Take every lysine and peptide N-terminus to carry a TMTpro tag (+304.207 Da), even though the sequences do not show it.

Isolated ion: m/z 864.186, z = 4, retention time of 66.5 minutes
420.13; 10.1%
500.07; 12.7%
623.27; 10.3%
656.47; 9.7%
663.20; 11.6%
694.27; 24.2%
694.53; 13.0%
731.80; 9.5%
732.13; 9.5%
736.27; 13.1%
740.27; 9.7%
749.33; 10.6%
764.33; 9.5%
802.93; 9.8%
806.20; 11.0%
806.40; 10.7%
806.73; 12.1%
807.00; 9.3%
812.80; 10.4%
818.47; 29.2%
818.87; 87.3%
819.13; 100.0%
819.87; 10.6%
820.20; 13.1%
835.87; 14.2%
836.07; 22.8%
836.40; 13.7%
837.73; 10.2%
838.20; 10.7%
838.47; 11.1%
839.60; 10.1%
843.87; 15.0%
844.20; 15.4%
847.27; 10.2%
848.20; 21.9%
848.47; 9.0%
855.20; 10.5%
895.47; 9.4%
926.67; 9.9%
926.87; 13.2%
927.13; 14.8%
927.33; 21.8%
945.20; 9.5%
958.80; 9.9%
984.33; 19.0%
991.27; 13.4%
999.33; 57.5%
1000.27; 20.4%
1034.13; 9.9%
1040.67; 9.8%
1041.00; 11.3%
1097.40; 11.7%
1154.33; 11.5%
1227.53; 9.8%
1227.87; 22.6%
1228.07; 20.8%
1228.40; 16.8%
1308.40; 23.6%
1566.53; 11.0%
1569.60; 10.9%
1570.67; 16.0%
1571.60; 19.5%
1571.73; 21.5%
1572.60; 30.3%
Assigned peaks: nothing assigned
Likeliest peptide: no reliable match
Precursor neutral mass: 3452.715 Da

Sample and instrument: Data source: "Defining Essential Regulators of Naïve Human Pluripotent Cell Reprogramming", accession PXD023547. Species of origin: Homo sapiens. The sample: material: pluripotent stem cell chromatin; extract: anti-PCGF3+5 chromatin immunoprecipitation (RIME). Proteolysis was carried out with trypsin. Instrument and fragmentation method: Orbitrap Fusion Lumos, CID. MS2 resolution: low (0.5 m/z tolerance).